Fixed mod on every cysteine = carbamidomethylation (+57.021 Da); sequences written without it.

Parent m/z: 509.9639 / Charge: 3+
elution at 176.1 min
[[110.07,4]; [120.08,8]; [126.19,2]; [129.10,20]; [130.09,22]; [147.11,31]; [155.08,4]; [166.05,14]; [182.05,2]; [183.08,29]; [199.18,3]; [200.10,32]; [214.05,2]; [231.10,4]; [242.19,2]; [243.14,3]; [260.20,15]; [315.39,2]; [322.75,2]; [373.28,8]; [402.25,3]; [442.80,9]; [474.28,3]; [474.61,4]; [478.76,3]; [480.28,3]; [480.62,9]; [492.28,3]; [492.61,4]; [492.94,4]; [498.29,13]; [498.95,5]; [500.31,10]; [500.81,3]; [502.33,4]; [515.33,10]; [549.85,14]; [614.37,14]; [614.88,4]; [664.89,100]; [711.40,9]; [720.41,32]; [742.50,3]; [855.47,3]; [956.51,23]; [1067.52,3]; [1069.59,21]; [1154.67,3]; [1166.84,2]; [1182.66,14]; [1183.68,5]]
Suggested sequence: AQTEVDRLLEILK (prob. 0.99)
Molecular formula: C67H118N18O22
Intensity explained: 63%
Cleavages seen: 9 of 12
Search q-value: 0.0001
From protein: ELKS/Rab6-interacting/CAST family member 1 (Erc1, Q99MI1)
Protein positions: 754-766
Organism: Mus musculus
Matched peaks: y1-H2O+ 129.10, y1-NH3+ 130.09, y1+ 147.11, b2-NH3+ 183.08, b2+ 200.10, internal-TE 231.10, y2-H2O+ 242.19, internal-LE 243.14, y2+ 260.20, y3+ 373.28, y7++ 442.80, y8++ 500.31, y4+ 502.33, y9++ 549.85, y10++ 614.37, y11++ 664.89, y12-NH3++ 720.41

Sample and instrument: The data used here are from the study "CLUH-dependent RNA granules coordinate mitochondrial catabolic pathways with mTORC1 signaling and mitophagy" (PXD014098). Species of origin: Mus musculus. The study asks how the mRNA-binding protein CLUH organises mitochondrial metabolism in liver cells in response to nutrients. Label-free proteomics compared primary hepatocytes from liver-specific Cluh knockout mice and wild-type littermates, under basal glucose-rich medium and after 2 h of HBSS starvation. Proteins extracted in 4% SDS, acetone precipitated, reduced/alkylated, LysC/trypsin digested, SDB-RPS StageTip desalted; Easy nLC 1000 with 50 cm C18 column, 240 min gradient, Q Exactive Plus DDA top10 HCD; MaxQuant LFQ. Conditions of this sample: material: primary hepatocytes; genotype: liver-specific Cluh knockout. The digest was prepared with trypsin. Fragmentation method: HCD.